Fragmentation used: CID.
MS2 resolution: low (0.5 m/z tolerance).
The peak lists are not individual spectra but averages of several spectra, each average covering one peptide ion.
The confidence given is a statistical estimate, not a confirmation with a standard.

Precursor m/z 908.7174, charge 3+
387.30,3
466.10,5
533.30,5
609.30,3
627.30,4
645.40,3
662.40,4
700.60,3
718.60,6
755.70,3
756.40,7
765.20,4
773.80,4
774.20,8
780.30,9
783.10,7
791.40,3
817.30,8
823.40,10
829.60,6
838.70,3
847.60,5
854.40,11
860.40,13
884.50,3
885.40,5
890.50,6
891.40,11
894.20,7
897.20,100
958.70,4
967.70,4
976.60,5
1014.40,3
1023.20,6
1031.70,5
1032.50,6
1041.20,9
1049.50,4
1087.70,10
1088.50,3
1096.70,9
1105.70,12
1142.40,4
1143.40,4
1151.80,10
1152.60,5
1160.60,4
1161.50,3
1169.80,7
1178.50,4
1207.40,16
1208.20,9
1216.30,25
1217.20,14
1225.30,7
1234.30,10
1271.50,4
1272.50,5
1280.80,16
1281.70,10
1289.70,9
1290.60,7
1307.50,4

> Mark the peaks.
533.30 y4, 662.40 y5, 791.40 y6, 1049.50 y8, 1178.50 y9, 1307.50 y10, 718.60 y11^2, 783.10 y12^2, 847.60 y13^2, 976.60 y15^2, 1041.20 y16^2, 1105.70 y17^2, 1169.80 y18^2, 780.30 y18^3, 1234.30 y19^2, 823.40 y19^3, 627.30 b5-NH3, 756.40 b6-NH3, 885.40 b7-NH3, 1014.40 b8-NH3, 1142.40 b9-H2O, 1143.40 b9-NH3, 1271.50 b10-H2O, 1087.70 b17-H2O^2, 1280.80 b20-H2O^2, 1096.70 b17^2 or y17-H2O^2

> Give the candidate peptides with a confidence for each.
1) QEEKEEEEEEKEEEEEEKEEK [0.99]